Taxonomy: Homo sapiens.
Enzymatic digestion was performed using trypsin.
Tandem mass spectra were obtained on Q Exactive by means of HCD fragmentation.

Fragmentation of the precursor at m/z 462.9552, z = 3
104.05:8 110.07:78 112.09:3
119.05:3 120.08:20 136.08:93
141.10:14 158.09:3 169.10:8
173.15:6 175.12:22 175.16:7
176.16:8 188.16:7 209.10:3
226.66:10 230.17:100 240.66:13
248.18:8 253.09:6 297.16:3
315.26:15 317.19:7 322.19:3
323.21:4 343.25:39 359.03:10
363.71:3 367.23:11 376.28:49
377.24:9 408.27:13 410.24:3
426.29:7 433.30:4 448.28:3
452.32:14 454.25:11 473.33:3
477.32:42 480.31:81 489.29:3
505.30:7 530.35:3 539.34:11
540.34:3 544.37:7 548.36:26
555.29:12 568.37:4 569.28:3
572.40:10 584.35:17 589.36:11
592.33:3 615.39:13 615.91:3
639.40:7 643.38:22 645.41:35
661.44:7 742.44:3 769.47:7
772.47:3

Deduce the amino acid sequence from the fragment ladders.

The precursor ion at m/z 462.9552 carries charge 3+, so its neutral mass is 1385.844 Da.

y series (read from the C-terminus; start 19.018, water plus a proton):
y1 376.28: +357.26 = K(+229.16)
y2 477.32: +101.04 = T
y3 548.36: +71.04 = A
y4 645.41: +97.05 = P
Remainder from the last y ion to MH+: 741.44 = an open gap

b ions, from the N-terminus, starting at a proton (1.007):
b1 343.25: +342.24 = L/I with the terminal +229.16
b2 480.31: +137.06 = H
b3 643.38: +163.07 = Y
b4 742.44: +99.06 = V

matched_peptide = (+229.16)-LHYVPATK(+229.16); calculated_mass = 1385.844 Da. Telling L from I takes more than these masses.

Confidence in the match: very high, 99%
Interpreted peaks: 110.07 -> imm. H; 136.08 -> imm. Y; 141.10 -> int. PA-CO; 169.10 -> int. PA; 230.17 -> tag ion; 240.66 -> b2++; 315.26 -> a1; 322.19 -> b3++; 323.21 -> y4++; 343.25 -> b1; 376.28 -> y1; 452.32 -> a2; 477.32 -> y2; 480.31 -> b2; 530.35 -> y3-H2O; 548.36 -> y3; 615.39 -> a3; 643.38 -> b3; 645.41 -> y4; 742.44 -> b4